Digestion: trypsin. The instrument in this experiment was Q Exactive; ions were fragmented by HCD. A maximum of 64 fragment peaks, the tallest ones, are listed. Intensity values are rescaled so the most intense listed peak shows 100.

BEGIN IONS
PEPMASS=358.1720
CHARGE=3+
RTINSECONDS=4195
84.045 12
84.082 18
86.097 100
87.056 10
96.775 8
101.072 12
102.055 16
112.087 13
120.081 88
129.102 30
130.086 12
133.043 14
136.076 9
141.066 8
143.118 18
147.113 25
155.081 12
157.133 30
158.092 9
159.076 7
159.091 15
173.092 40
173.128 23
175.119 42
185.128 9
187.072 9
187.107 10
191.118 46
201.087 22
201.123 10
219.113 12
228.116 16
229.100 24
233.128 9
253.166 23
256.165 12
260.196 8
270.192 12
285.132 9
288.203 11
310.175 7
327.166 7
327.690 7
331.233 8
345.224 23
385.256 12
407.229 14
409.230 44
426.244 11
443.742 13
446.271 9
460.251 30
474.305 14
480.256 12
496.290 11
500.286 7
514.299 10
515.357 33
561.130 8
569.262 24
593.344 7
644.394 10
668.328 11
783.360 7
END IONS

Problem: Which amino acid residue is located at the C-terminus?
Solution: Arginine, i.e. R.

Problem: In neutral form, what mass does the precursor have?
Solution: Evaluating 3 × (m/z − 1.00728) gives 1071.494 Da.

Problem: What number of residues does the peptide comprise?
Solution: Residues: 9.

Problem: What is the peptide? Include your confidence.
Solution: AFADVC(+57.02)PHR (0.99)

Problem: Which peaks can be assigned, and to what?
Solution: 112.087 [Imm-R-17]; 120.081 [Imm-F]; 133.043 [Imm-C(cam)]; 158.092 [y1-17]; 175.119 [y1]; 191.118 [a2]; 219.113 [b2]; 285.132 [y4^2]; 409.230 [y3]; 569.262 [y4]; 668.328 [y5]; 783.360 [y6]

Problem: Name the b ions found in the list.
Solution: b2.

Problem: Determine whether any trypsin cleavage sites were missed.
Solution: None present.